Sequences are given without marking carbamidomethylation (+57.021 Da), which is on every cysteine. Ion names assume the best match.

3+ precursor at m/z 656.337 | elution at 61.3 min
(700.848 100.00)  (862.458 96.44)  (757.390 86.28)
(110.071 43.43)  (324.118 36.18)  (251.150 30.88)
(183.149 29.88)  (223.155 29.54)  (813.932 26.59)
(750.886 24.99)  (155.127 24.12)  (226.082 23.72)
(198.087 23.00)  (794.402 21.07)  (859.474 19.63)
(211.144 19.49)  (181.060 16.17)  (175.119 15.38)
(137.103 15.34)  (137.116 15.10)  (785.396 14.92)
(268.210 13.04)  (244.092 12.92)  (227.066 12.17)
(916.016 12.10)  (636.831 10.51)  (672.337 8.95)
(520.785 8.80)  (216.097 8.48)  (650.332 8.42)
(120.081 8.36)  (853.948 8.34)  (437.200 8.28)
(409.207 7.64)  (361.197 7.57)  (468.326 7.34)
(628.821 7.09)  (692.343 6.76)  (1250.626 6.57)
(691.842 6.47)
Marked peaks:
* 120.081 = immonium F
* 175.119 = y(1)
* 183.149 = internal-PL-CO
* 211.144 = internal-PL
* 216.097 = a(2)
* 226.082 = b(2)-H2O
* 227.066 = b(2)-NH3
* 244.092 = b(2)
* 324.118 = b(3)-NH3
* 437.200 = b(4)-NH3
* 520.785 = y(8)^2
* 628.821 = y(10)^2
* 650.332 = precursor-H2O^3
* 672.337 = y(11)^2
* 691.842 = y(12)-H2O^2
* 692.343 = y(12)-H2O^2 iso1
* 700.848 = y(12)^2
* 757.390 = y(13)^2
* 813.932 = y(14)^2
* 853.948 = y(15)-NH3^2
* 862.458 = y(15)^2
Potential peptides:
- QDPLLGSSETFNSFLRR (0.99)
PTMs: none | Chemical formula: C86H135N25O28 | Monoisotopic mass: 1965.9908 Da | Bond coverage: 8 of 16 | Protein: Sorting nexin-17 (SNX17, Q15036) | Position in protein: 88-104 | Organism: Homo sapiens | Observed mass: 1965.989 Da | Stretches of unproven order: Q1-D2, S8-E9, T10-R16

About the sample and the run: This one is from Homo sapiens. Experimental condition: strain: HEK293; material: cells; extract: total proteome; method: SILAC labelling; fraction: 02. Protein cleavage by trypsin. The spectra were recorded with HCD fragmentation.